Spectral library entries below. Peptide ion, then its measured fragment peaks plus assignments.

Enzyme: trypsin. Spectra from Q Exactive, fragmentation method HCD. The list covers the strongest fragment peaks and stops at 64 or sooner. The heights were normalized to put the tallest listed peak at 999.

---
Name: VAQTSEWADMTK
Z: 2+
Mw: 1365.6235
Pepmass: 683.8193
msms:
- [101.071, 896, "Q immonium"]
- [102.055, 222, "E immonium"]
- [110.071, 109]
- [120.081, 428]
- [129.102, 327, "y1-H2O"]
- [130.086, 141, "y1-NH3"]
- [136.075, 452]
- [143.117, 639, "a2"]
- [145.097, 138]
- [147.112, 321, "y1"]
- [159.091, 120, "W immonium"]
- [171.112, 597, "b2"]
- [173.091, 230]
- [175.118, 385]
- [178.052, 110]
- [180.101, 167]
- [183.076, 109]
- [185.092, 129]
- [187.143, 248]
- [200.102, 270, "int. AQ"]
- [201.122, 138]
- [212.103, 146, "int. QT-H2O"]
- [213.087, 140]
- [230.113, 222, "int. QT"]
- [246.155, 159]
- [248.159, 265, "y2"]
- [249.122, 130]
- [299.170, 369, "b3"]
- [302.133, 181]
- [312.178, 214]
- [379.200, 244, "y3"]
- [400.218, 131, "b4"]
- [460.216, 149]
- [461.235, 111]
- [484.227, 118]
- [494.224, 284, "y4"]
- [565.263, 476, "y5"]
- [580.751, 185]
- [589.758, 716, "y10-H2O^2+"]
- [597.313, 116]
- [598.766, 117, "y10^2+"]
- [616.766, 111]
- [625.771, 135, "y11-NH3^2+"]
- [647.297, 156]
- [665.396, 112]
- [674.806, 249, "prec-H2O^2+"]
- [675.339, 276]
- [718.334, 139]
- [751.340, 646, "y6"]
- [819.385, 137]
- [838.454, 116]
- [848.384, 129]
- [880.382, 297, "y7"]
- [890.423, 131]
- [919.418, 366]
- [952.459, 154]
- [966.505, 185]
- [967.408, 763, "y8"]
- [993.492, 131]
- [1032.513, 114]
- [1068.460, 999, "y9"]
- [1179.494, 262, "y10-NH3"]
- [1196.519, 235, "y10"]
- [1267.553, 145, "y11"]
ID confidence: 0.99